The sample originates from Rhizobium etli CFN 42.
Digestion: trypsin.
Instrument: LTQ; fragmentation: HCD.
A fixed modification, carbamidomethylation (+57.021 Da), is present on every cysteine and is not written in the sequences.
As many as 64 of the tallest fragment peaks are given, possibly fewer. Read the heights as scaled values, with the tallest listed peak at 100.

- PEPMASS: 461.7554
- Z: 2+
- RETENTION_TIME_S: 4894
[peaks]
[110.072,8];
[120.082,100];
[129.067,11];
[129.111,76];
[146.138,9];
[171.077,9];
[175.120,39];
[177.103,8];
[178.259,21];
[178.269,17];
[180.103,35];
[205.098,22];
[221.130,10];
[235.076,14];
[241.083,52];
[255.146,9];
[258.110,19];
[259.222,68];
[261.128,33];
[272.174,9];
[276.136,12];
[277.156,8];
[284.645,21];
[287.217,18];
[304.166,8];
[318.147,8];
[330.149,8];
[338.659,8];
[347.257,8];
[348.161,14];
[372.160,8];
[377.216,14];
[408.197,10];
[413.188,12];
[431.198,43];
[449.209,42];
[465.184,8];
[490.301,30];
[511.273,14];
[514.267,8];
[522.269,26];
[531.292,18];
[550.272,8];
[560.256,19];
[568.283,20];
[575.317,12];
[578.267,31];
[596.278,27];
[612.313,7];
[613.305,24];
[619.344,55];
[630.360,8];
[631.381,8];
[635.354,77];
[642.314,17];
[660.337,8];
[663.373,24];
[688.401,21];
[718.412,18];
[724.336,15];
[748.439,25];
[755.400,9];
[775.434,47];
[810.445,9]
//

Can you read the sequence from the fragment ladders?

Precursor m/z = 461.7554, charge = 2+, neutral mass = 921.496 Da.

Take water plus a proton (19.018) as the start and read the y series from the C-terminus:
y1 175.120: +156.102 = R
y3 377.216: +202.096 = a gap that may be A + M, or T + T (this step gives no order)
y4 490.301: +113.085 = L/I
y5 619.344: +129.043 = E
y6 718.412: +99.068 = V
y7 775.434: +57.022 = G
Final y -> MH+: 147.07 = F

b series, N-terminal residue first, counted from a proton (1.007):
b2 205.098: +204.091 = a gap that may be F + G (this step gives no order)
b3 304.166: +99.068 = V

From these steps alone: FGVEL[gap 202.096]R. Each L may be isoleucine.

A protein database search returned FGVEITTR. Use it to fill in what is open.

The gap of 202.096 is TT, calculated 202.095.
Calculated mass 921.492 Da; observed 921.496 Da.

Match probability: 99%
Assigned peaks: 120.082 imm F, 619.344 y5, 775.434 y7, 175.120 y1, 490.301 y4, 205.098 b2, 718.412 y6, 377.216 y3, 177.103 a2, 304.166 b3